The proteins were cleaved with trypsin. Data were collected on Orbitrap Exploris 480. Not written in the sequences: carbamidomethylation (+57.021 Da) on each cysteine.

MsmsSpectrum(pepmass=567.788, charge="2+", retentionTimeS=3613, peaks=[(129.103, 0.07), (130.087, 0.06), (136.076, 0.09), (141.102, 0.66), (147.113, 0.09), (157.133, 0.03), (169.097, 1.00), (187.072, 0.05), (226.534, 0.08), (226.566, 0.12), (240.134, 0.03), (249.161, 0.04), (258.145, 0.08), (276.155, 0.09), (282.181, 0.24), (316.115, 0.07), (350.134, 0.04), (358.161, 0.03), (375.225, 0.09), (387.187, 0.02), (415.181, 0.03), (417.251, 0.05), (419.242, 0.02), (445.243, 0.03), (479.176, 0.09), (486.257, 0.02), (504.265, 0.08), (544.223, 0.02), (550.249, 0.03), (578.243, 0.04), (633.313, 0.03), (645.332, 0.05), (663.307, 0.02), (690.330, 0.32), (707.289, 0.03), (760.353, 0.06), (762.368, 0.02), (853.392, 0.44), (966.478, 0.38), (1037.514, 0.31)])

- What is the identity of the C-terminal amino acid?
  Lysine (K).

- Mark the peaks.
  y1 +K 147.113, y2 +E 276.155, y3 +V 375.225, y4 +E 504.265, y5 +E 633.313, y6 +G 690.330, y7 +Y 853.392, y8 +L 966.478, y9 +A 1037.514, b2 +PA 169.097, b3 +L 282.181, b4 +Y 445.243, b7 +GEE 760.353, y1-H2O 129.103, y1-NH3 130.087, y2-H2O 258.145, y4-H2O 486.257, a2 141.102, a4 417.251, internal-GE 187.072, internal-GEE 316.115, internal-YGE 350.134, internal-EEV 358.161, internal-GEEV 415.181, internal-YGEE 479.176, immonium Y 136.076

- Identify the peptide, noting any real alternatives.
  PALYGEEVEK
Conf.: 99%

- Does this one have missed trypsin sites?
  None were missed.

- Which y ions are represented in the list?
  y1, y2, y3, y4, y5, y6, y7, y8 and y9.